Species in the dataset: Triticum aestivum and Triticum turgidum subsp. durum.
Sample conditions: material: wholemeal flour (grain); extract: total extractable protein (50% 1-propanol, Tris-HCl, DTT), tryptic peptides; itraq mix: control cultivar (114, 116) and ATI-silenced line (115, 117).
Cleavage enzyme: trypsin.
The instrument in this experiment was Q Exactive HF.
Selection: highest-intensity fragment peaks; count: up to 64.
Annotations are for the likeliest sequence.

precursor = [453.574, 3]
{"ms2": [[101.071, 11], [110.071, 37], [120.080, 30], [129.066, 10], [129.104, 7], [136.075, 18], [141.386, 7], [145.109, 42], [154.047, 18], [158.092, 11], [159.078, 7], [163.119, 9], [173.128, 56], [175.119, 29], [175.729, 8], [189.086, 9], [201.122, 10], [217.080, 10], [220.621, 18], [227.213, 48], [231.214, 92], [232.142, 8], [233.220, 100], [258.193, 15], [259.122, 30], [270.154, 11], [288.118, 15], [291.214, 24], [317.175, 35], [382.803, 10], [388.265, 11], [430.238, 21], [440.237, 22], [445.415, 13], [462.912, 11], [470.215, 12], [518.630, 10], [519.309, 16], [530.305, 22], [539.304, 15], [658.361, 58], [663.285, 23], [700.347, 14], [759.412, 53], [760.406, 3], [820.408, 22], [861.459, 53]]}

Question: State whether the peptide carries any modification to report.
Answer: Yes - an iTRAQ 4-plex tag on the N-terminus.

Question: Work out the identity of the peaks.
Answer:
Imm-Q: 101.071
Imm-H: 110.071
Imm-F: 120.080
cleaved tag: 145.109
y1-NH3: 158.092
y1: 175.119
y3 2+: 220.621
b1: 258.193
y4 2+: 270.154
y3: 440.237
b3: 519.309
y4: 539.304
b5: 820.408

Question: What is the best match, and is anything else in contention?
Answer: [iTRAQ4plex]-IFNWDVHQR
Match confidence: secure, 98%
Other candidates: nothing close